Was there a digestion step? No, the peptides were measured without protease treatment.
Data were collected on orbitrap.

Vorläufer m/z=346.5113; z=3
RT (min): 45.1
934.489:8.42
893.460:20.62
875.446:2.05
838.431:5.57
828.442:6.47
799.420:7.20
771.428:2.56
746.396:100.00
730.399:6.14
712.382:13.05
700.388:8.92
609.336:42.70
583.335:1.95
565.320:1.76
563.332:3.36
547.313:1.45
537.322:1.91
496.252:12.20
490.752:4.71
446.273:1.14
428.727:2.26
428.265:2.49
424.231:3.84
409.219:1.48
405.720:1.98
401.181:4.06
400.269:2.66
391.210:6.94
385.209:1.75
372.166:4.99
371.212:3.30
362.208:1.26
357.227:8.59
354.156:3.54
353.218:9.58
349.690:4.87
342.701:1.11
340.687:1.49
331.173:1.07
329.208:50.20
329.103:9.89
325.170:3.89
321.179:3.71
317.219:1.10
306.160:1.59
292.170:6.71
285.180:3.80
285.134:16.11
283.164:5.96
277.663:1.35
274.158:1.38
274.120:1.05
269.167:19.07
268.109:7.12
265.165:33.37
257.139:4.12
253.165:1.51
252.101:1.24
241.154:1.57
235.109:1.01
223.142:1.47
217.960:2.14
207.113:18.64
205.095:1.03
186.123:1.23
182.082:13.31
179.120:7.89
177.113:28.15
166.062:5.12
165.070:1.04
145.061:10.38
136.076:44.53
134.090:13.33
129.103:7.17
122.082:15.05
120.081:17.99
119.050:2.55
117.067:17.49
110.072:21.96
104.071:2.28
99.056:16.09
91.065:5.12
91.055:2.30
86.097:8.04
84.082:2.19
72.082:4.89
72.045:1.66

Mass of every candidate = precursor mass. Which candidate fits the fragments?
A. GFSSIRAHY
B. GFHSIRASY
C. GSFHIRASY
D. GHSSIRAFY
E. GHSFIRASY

C, sequence GSFHIRASY. b and y ion matches: 5 for A, 8 for B, 10 for C, 3 for D and 7 for E.

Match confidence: 99%
Interpreted peaks:
  86.097 imm(L/I)
  110.072 imm(H)
  117.067 a(2)
  120.081 imm(F)
  136.076 imm(Y)
  145.061 b(2)
  182.082 y(1)
  207.113 int SF-CO
  235.109 int SF
  257.139 int FH-CO
  274.120 b(3)-H2O
  285.134 int FH
  340.687 b(6)-H2O 2+
  349.690 b(6) 2+
  354.156 int SFH-H2O
  372.166 int SFH
  385.209 b(7) 2+
  428.265 int IRAS
  428.727 b(8) 2+
  490.752 y(8) 2+
  496.252 y(4)
  609.336 y(5)
  746.396 y(6)
  838.431 b(8)-H2O
  875.446 y(7)-H2O
  893.460 y(7)